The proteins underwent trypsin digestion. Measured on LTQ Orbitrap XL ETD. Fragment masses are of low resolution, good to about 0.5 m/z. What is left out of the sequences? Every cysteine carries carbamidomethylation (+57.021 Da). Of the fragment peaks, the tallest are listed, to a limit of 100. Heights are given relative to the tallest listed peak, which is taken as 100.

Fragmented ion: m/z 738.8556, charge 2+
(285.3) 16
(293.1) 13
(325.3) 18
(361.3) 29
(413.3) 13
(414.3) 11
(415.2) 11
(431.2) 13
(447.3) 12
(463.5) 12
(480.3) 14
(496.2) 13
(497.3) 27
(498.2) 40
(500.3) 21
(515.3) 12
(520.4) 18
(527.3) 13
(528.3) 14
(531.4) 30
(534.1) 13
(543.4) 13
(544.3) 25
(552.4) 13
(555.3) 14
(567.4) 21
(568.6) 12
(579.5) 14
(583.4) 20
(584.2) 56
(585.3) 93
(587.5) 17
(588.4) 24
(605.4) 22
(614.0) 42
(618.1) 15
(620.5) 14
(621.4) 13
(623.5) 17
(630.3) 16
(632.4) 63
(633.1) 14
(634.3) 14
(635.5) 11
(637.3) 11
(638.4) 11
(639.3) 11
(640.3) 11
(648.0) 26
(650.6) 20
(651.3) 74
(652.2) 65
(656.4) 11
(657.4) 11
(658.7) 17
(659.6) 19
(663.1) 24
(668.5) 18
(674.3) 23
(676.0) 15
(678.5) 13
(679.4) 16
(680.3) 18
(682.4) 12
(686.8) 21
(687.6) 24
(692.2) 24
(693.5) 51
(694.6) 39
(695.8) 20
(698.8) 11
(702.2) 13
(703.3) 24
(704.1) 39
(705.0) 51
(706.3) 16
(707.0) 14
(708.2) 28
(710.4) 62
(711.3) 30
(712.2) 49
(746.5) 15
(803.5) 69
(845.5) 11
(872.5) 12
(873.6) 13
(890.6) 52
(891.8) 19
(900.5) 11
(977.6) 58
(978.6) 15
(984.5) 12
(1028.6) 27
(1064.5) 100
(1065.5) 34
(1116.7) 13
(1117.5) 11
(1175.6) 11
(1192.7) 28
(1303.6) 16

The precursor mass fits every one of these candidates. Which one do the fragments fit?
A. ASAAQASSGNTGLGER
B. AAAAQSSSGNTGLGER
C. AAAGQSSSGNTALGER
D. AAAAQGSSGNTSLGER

(B)

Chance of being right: 0.99
Peak labels: 285.3 -> b4 | 361.3 -> y3 | 413.3 -> b5 | 500.3 -> b6 | 531.4 -> y5 | 587.5 -> b7 | 632.4 -> y6 | 656.4 -> b8-H2O | 657.4 -> b8-NH3 | 746.5 -> y7 | 803.5 -> y8 | 845.5 -> b10 | 872.5 -> y9-H2O | 890.6 -> y9 | 977.6 -> y10 | 978.6 -> y10 13C | 1064.5 -> y11 | 1065.5 -> y11 13C | 1116.7 -> b13 | 1117.5 -> b13 13C | 1175.6 -> y12-NH3 | 1192.7 -> y12